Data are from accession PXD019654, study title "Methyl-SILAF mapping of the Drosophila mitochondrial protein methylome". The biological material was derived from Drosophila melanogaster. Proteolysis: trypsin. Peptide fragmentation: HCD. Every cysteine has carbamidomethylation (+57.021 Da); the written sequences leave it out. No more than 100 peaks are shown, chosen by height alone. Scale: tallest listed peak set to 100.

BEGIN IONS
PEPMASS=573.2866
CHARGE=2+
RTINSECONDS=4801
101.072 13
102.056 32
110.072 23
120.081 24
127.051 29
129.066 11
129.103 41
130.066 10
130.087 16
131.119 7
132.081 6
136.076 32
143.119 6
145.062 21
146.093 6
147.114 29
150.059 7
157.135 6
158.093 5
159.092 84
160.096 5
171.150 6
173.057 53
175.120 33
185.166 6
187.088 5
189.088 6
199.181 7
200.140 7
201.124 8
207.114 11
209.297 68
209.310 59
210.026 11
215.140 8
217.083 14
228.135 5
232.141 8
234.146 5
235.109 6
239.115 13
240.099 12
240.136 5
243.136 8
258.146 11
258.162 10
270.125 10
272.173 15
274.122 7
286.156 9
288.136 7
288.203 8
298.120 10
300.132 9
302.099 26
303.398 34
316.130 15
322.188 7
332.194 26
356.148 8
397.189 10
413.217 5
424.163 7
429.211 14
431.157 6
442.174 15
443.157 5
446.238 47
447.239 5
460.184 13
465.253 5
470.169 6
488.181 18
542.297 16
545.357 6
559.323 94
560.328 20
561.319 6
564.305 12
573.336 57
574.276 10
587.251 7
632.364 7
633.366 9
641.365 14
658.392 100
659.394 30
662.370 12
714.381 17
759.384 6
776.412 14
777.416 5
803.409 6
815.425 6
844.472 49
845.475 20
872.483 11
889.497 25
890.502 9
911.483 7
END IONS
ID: GDEWVINGQK, 99%
Modified residues: none
Elemental formula: C50H76N14O17
Precursor mass error: +6.4 ppm
Bond coverage: 7 of 9
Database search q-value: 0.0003
Source protein: Medium-chain specific acyl-CoA dehydrogenase, mitochondrial (Mcad, Q9VSA3)
Location: 176-185
Species: Drosophila melanogaster
Precursor neutral mass: 1144.559 Da
Interpreted peaks: 147.114 (y1), 332.194 (y3), 446.238 (y4), 559.323 (y5), 658.392 (y6), 844.472 (y7), 173.057 (b2), 302.099 (b3), 488.181 (b4), 587.251 (b5), 129.103 (y1-H2O), 130.087 (y1-NH3), 258.146 (y2-NH3), 429.211 (y4-NH3), 542.297 (y5-NH3), 641.365 (y6-NH3), 470.169 (b4-H2O), 145.062 (a2), 460.184 (a4), 300.132 (int(NGQ)), 413.217 (int(INGQ)), 431.157 (int(DEW)), 101.072 (immonium Q), 102.056 (immonium E), 159.092 (immonium W), 160.096 (immonium W isotope), 447.239 (y4 isotope), 560.328 (y5 isotope), 659.394 (y6 isotope), 845.475 (y7 isotope)